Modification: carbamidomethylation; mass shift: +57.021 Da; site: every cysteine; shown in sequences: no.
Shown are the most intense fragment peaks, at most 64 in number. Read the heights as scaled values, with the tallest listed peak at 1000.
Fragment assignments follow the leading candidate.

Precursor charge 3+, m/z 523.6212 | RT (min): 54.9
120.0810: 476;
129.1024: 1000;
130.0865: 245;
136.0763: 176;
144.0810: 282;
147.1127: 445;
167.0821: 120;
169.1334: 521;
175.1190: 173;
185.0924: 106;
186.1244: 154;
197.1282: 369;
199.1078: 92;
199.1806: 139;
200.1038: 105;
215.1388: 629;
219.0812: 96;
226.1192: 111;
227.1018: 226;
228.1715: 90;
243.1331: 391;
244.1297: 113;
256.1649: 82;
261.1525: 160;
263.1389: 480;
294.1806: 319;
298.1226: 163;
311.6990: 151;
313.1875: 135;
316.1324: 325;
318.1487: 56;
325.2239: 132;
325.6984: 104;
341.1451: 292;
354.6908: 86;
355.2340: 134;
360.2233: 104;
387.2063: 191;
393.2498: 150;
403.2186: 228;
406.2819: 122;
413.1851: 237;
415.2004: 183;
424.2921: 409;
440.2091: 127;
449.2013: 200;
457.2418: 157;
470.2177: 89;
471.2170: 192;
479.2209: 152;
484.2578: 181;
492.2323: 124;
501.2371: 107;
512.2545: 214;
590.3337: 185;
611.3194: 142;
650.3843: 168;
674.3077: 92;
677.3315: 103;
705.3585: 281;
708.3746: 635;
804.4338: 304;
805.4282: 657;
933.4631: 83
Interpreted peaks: y(1) +K = 147.1127 | y(2) +F = 294.1806 | y(3) +V = 393.2498 | y(5) +SM = 611.3194 | y(6) +P = 708.3746 | y(6)++ = 354.6908 | y(7) +P = 805.4282 | y(7)++ = 403.2186 | b(2) +PV = 197.1282 | b(3) +K = 325.2239 | b(4) +V = 424.2921 | b(6) +PE = 650.3843 | b(6)++ = 325.6984 | y(1)-H2O = 129.1024 | y(1)-NH3 = 130.0865 | b(4)-H2O = 406.2819 | a(2) = 169.1334 | internal-PSM-H2O = 298.1226 | internal-PSM = 316.1324 | internal-SMV = 318.1487 | internal-PEN = 341.1451 | internal-PPSM = 413.1851 | internal-PSMV = 415.2004 | internal-PPSMV = 512.2545 | F immonium = 120.0810
Top candidate: PVKVPENPPSMVFK
Match confidence: 0.99
PTMs: none | Molecular formula: C73H117N17O19S | Calculated mass: 1567.8432 Da | Share of listed intensity explained: 53% | Bonds covered: 10 of 13 | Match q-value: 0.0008 | Source protein: Transgelin (Tagln, P37804) | Protein positions: 76-89 | Species: Mus musculus | Residues whose order the peaks leave open: P1-V2, P5-E6, S10-M11

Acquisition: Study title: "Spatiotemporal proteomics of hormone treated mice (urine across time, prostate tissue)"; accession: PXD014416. Sample from Mus musculus. A mouse model of hormone-induced urinary dysfunction (bladder outlet obstruction) was studied by label-free proteomics. Urine was collected from the same mice before and after 2, 4 and 8 weeks of hormone pellet treatment, and prostate tissue from treated and untreated mice was collected after 8 weeks. Recorded for this sample: material: prostate; treatment: untreated; time: 8 weeks. Proteolysis was carried out with trypsin. Run on Q Exactive, fragmented with HCD.